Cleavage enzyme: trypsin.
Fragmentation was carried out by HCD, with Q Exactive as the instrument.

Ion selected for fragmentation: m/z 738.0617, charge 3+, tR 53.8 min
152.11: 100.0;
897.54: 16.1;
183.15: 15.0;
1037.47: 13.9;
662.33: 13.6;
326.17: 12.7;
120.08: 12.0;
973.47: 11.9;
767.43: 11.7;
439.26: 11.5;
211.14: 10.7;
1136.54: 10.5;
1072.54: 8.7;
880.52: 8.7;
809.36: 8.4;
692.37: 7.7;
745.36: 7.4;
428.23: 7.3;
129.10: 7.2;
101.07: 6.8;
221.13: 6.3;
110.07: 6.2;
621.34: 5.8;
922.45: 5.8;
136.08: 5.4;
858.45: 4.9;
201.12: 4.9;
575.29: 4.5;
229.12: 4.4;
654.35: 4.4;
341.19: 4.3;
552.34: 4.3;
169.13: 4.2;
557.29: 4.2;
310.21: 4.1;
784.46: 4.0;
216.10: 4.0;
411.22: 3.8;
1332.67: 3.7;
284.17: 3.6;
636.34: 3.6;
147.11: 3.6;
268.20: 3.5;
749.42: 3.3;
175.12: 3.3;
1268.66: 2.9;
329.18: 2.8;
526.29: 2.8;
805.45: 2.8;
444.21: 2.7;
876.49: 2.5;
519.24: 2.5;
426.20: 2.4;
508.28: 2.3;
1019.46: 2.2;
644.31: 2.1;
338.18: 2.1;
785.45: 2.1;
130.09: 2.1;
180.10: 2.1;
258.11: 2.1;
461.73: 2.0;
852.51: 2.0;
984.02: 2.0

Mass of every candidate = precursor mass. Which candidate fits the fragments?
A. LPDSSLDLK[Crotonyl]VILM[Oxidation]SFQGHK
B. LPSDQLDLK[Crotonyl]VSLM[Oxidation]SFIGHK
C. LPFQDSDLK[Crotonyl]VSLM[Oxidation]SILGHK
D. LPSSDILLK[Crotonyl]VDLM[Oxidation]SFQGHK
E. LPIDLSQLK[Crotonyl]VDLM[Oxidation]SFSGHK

It's E: LPIDLSQLK[Crotonyl]VDLM[Oxidation]SFSGHK.

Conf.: 99%
Assignments:
* 101.07 = Q immonium
* 110.07 = H immonium
* 120.08 = F immonium
* 129.10 = y1-H2O
* 130.09 = y1-NH3
* 147.11 = y1
* 183.15 = a2
* 211.14 = b2
* 284.17 = y2
* 326.17 = int. PID
* 329.18 = int. LSQ
* 341.19 = y3
* 428.23 = y4
* 439.26 = b4
* 444.21 = int. DLSQ
* 461.73 = y8(2+)
* 519.24 = y9(2+)
* 526.29 = int. PIDLS
* 552.34 = b5
* 575.29 = y5
* 644.31 = y6-H2O
* 654.35 = int. PIDLSQ
* 662.33 = y6
* 745.36 = y7-CH4SO
* 749.42 = b7-H2O
* 767.43 = b7
* 809.36 = y7
* 852.51 = a8
* 858.45 = y8-CH4SO
* 880.52 = b8
* 922.45 = y8
* 973.47 = y9-CH4SO
* 1019.46 = y9-H2O
* 1037.47 = y9
* 1072.54 = y10-CH4SO
* 1136.54 = y10
* 1268.66 = y11-CH4SO
* 1332.67 = y11